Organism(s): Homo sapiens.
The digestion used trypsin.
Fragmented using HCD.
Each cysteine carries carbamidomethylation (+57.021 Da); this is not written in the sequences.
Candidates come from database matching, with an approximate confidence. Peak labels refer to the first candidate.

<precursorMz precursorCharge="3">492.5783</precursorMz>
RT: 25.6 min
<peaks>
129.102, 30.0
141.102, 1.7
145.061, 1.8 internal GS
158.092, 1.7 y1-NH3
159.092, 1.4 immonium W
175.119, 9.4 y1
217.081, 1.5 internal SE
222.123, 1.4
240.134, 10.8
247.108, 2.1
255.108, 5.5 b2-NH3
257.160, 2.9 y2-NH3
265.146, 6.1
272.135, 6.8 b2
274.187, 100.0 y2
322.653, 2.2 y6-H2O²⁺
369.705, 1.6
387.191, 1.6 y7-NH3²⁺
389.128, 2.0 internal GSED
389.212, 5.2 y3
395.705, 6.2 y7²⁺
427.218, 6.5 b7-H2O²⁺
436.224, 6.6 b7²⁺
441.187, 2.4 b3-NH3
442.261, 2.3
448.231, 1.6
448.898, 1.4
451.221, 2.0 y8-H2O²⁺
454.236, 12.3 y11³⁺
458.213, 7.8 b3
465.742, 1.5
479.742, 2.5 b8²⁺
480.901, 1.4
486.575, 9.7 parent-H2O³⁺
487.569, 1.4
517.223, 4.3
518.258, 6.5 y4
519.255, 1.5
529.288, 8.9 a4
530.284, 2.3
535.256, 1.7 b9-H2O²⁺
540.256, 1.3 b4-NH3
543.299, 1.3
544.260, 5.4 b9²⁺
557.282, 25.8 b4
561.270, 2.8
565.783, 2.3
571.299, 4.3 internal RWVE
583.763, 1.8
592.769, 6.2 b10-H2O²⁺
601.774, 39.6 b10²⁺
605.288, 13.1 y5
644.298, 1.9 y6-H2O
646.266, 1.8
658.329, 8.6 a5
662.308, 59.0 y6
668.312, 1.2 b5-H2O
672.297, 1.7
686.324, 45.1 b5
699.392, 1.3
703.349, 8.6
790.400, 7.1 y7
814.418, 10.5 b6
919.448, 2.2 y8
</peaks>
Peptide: DRWVEKGSEDVR
Estimated confidence: near certain, 99%
Other contenders: none
PTMs: none | From protein: ATPase MORC2 (MORC2, Q9Y6X9) | Taxon: Homo sapiens | Stretches of unproven order: none